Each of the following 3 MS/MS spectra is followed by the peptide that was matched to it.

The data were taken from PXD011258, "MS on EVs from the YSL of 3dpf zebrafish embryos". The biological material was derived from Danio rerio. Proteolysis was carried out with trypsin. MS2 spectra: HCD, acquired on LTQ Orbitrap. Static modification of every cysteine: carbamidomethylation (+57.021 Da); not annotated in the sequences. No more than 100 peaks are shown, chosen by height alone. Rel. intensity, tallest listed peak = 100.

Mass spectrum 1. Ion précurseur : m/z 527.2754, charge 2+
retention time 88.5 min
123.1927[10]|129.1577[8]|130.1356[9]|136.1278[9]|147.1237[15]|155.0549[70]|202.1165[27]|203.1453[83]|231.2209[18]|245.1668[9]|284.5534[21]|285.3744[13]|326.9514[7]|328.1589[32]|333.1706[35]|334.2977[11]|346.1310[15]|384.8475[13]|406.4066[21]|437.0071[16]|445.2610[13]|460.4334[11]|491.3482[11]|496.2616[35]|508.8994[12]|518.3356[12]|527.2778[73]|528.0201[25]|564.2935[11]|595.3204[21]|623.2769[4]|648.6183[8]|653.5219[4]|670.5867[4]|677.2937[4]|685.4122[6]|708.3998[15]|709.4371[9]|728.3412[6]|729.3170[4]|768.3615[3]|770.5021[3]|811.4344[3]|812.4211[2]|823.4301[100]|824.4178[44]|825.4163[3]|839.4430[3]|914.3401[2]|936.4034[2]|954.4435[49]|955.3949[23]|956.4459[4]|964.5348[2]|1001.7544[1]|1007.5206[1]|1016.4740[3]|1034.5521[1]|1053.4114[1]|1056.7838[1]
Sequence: VMDLVYWK
Chance of being right: 0.99
Molecular formula: C51H76N10O12S
Precursor error: -0.2 ppm
Protein: Reticulon (rtn2a, A0A8M2B4B6)
Measured neutral mass: 1052.536 Da
Peak annotations:
mz,ion
346.1310,b3
496.2616,y3
527.2778,prec++
595.3204,y4
708.3998,y5
823.4301,y6
954.4435,y7

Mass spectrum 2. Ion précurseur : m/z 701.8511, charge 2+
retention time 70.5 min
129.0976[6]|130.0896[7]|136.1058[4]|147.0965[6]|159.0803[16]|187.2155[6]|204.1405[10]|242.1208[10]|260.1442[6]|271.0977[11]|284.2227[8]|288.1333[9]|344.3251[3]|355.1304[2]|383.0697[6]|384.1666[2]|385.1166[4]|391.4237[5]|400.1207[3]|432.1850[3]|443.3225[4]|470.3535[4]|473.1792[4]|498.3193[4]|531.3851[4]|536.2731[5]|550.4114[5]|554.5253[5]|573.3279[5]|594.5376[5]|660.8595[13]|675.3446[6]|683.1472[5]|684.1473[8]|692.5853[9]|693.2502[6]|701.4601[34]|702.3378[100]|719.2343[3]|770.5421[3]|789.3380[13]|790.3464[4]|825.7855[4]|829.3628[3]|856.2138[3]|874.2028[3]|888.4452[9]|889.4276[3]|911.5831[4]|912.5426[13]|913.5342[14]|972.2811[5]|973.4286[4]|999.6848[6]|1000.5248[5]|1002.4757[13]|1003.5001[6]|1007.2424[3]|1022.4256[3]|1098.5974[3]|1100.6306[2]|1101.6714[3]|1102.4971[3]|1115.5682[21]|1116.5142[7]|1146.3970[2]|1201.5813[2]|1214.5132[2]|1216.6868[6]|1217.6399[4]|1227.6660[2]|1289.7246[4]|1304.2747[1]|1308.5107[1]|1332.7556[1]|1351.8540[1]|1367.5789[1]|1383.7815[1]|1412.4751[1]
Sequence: WTLNVNNEDIGK
Chance of being right: 0.90
Molecular formula: C61H95N17O21
Precursor error: -0.9 ppm
Measured neutral mass: 1401.688 Da
Peak annotations:
mz,ion
130.0896,y1-NH3
204.1405,y2
260.1442,a2
288.1333,b2
675.3446,y6
888.4452,y8
1002.4757,y9
1115.5682,y10

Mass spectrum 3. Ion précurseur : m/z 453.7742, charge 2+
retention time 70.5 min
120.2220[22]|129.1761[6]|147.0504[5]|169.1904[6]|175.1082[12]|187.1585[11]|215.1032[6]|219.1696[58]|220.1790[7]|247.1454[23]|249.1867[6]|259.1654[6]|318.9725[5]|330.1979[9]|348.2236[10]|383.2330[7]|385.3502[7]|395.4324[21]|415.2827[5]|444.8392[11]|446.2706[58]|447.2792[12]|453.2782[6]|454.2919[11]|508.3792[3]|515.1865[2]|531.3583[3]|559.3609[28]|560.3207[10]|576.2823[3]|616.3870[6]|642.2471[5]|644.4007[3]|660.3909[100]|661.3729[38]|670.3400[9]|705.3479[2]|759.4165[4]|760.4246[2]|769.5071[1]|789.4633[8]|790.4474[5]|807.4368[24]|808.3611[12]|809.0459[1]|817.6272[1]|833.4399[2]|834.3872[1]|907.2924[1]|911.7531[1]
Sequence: VFTIGITR
Chance of being right: 0.90
Molecular formula: C42H71N11O11
Precursor error: +0.4 ppm
Protein: Collagen alpha-1(XXVIII) chain (col28a2a, F1QAB3)
Measured neutral mass: 905.534 Da
Peak annotations:
mz,ion
247.1454,b2
446.2706,y4
447.2792,y4 isotope
559.3609,y5
660.3909,y6
789.4633,y7-H2O
790.4474,y7-NH3